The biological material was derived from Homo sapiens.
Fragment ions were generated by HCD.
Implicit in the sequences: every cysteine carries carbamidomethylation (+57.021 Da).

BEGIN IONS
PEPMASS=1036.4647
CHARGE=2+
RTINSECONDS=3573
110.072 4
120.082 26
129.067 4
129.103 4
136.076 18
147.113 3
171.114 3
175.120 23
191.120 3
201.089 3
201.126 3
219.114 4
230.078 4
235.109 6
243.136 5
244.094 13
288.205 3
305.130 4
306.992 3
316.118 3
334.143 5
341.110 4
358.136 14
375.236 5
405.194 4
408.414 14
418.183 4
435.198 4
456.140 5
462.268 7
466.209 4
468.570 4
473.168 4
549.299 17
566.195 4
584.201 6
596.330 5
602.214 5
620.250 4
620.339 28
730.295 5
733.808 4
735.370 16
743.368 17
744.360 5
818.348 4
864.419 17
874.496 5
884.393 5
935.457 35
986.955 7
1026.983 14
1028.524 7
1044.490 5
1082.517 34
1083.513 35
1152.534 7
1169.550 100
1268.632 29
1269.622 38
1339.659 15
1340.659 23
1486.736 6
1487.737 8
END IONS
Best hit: (+42.01)-ANDQDFAVSFAEDASSSLR, probability 90%
PTMs: acetylation on the N-terminus
Precursor mass error: +0.9 ppm
Explained intensity: 69%
Cleavages seen: 14 of 18
From protein: Defensin-6 (DEFA6, Q01524)
Residues: 44-62
Species: Homo sapiens
Precursor neutral mass: 2070.915 Da
Annotation: 175.120 = y1 +R, 288.205 = y2 +L, 375.236 = y3 +S, 462.268 = y4 +S, 549.299 = y5 +S, 620.339 = y6 +A, 735.370 = y7 +D, 864.419 = y8 +E, 935.457 = y9 +A, 1082.517 = y10 +F, 1169.550 = y11 +S, 1268.632 = y12 +V, 1339.659 = y13 +A, 1486.736 = y14 +F, 1152.534 = y11-NH3, 171.114 = internal AV, 191.120 = internal FA-CO, 201.089 = internal AE, 201.126 = internal SL, 219.114 = internal FA, 230.078 = internal ND, 235.109 = internal SF, 244.094 = internal DQ, 316.118 = internal AED, 334.143 = internal DFA, 358.136 = internal NDQ, 473.168 = internal NDQD, 120.082 = imm(F), 1083.513 = y10+i, 1340.659 = y13+i, 1487.737 = y14+i